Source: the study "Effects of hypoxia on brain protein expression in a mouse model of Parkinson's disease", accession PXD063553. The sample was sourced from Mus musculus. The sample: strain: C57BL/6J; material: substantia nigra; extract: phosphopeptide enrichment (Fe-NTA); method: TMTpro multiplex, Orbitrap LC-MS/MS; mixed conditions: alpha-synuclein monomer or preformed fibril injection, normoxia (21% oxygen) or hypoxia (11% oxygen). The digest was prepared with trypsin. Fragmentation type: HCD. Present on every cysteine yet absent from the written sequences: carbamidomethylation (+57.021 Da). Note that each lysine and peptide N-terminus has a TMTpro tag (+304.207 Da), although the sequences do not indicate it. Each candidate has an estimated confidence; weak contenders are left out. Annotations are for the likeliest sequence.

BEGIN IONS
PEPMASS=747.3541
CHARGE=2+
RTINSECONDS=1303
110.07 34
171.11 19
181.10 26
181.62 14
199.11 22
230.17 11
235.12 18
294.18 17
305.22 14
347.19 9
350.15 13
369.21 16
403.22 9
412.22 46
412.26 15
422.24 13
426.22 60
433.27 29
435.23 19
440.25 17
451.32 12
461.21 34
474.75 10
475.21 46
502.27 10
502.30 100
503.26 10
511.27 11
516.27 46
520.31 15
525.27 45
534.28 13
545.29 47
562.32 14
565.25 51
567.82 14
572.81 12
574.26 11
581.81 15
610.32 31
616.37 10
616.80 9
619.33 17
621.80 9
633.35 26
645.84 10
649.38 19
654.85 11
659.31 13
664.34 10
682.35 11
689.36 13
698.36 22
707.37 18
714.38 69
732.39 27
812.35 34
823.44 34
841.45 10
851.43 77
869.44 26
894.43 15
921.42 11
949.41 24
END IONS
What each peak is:
- 347.19: y4
- 545.29: y6 +PT
- 682.35: y7 +H
- 894.43: y9 +PD
- 433.27: b1 +Q
- 812.35: b4 +S(ph)PD
- 949.41: b5 +H
- 475.21: b5++
- 574.26: b7++ +PT
- 659.31: b9++ +LG
- 664.34: y7-H2O
- 502.30: b2-H3PO4
- 714.38: b4-H3PO4
- 851.43: b5-H3PO4
- 426.22: b5-H3PO4++
- 474.75: b6-H3PO4++
- 525.27: b7-H3PO4++
- 565.25: b7-H2O++
- 581.81: b8-H3PO4++
- 621.80: b8-H2O++
- 610.32: b9-H3PO4++
- 645.84: b10-H3PO4++
- 921.42: a5
- 698.36: precursor-H3PO4++
- 171.11: internal LG
- 181.10: internal PT-H2O
- 199.11: internal PT
- 235.12: internal HP
- 350.15: internal PDH
- 369.21: internal PTLG
- 440.25: internal PTLGA
- 110.07: imm. H
- 305.22: intact tag
Putative peptide: QS(ph)PDHPTLGAS 0.99
PTMs: phosphorylation on S2; Formula: C54[13C]7H98N15[15N]2O24P; Precursor mass error: +3.5 ppm; Share of listed intensity explained: 63%; Protein: Microtubule-associated protein 1B (Map1b, P14873); Position in protein: 1661-1671; Taxon: Mus musculus; Neutral mass: 1492.694 Da